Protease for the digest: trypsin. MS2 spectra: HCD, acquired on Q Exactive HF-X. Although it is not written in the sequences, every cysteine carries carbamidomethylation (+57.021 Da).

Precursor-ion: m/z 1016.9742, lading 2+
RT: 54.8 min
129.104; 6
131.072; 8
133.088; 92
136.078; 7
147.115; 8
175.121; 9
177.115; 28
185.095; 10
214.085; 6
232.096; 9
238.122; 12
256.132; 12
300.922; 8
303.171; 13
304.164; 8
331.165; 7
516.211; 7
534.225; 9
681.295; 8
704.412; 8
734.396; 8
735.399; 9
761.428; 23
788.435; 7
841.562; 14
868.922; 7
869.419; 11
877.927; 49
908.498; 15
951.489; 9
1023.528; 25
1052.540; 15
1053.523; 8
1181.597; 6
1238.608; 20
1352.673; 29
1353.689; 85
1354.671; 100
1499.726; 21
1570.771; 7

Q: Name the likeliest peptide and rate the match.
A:
1. YDPSAFNGETYEELIER (prob. 99%)

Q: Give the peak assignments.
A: {"175.121": "y1 +R", "304.164": "y2 +E", "951.489": "y7", "1052.540": "y8 +T", "1181.597": "y9 +E", "1238.608": "y10 +G", "1499.726": "y12 +FN", "1570.771": "y13 +A", "877.927": "y15++ +PS", "534.225": "b5", "681.295": "b6 +F", "868.922": "y15-H2O++", "869.419": "y15-NH3++", "516.211": "b5-H2O", "238.122": "internal-PSA-H2O", "256.132": "internal-PSA", "136.078": "Y immonium"}

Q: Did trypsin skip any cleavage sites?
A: No.